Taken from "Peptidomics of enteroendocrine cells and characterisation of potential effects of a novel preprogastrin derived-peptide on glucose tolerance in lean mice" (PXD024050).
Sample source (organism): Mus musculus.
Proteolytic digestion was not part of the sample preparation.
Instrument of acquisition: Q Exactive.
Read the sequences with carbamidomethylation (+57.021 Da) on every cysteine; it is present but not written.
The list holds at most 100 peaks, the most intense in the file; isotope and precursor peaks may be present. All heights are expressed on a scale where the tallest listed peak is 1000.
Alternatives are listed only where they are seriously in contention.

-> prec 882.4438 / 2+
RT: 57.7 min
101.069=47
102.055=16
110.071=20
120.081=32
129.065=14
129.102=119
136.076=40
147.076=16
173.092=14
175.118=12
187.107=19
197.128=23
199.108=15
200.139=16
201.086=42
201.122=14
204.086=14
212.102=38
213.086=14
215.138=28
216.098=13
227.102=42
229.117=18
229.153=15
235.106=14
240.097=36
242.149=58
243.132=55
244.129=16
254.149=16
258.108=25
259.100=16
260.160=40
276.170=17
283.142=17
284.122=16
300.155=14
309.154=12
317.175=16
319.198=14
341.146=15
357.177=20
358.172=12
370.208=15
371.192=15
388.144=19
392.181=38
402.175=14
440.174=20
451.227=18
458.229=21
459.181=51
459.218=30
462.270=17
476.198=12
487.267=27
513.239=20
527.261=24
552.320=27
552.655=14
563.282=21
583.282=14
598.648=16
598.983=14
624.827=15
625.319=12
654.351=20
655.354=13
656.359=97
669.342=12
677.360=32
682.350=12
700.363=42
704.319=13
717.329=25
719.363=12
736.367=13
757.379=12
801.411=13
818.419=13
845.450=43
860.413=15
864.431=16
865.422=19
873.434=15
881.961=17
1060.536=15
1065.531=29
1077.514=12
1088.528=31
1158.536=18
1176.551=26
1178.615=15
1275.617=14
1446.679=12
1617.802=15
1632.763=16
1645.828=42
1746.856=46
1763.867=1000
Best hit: EAVEQFQKTDVTQQL, very likely, 90%
PTMs: none | Mass error: -0.4 ppm | Matched intensity: 43% | Bond coverage: 6 of 14 | Measured neutral mass: 1762.873 Da
Fragment ions:
a_1 102.055
immonium F 120.081
a_2 173.092
b_2 201.086
y_2-H2O 242.149
y_2-NH3 243.132
y_2 260.160
b_3 300.155
y_3-H2O 370.208
y_3-NH3 371.192
b_6 704.319
prec-H2O++ 873.434
b_10-H2O 1158.536
b_10 1176.551
b_11 1275.617
y_14-NH3 1617.802
prec 1763.867